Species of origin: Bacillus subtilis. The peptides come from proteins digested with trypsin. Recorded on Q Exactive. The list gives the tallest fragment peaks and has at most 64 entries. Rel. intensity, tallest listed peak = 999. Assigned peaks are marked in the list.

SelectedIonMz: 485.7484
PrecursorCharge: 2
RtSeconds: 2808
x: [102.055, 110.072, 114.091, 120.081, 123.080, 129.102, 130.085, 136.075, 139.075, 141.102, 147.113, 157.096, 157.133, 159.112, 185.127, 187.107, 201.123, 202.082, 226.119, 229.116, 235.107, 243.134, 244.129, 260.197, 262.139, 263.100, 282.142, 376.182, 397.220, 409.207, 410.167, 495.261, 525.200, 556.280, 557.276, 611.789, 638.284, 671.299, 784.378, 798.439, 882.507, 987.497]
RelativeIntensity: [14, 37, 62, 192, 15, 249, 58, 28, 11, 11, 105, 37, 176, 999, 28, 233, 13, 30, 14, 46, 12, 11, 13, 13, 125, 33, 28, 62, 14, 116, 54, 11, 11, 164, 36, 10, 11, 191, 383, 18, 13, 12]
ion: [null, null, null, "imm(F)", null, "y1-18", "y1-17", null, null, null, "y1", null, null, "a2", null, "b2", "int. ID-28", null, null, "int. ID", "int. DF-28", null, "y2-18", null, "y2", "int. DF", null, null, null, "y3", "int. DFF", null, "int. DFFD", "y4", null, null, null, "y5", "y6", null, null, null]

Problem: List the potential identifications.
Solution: SVIDFFDK (confidence 99%)

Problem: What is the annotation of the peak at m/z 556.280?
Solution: m/z 556.280: y4, the last 4 residues (FFDK), charge 1+.

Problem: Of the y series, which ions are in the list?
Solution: y1, y2, y3, y4, y5 and y6.

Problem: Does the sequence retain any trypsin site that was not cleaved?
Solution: No missed cleavages.

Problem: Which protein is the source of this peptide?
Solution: C4-dicarboxylate transport protein (dctA, P96603), residues 170 to 177.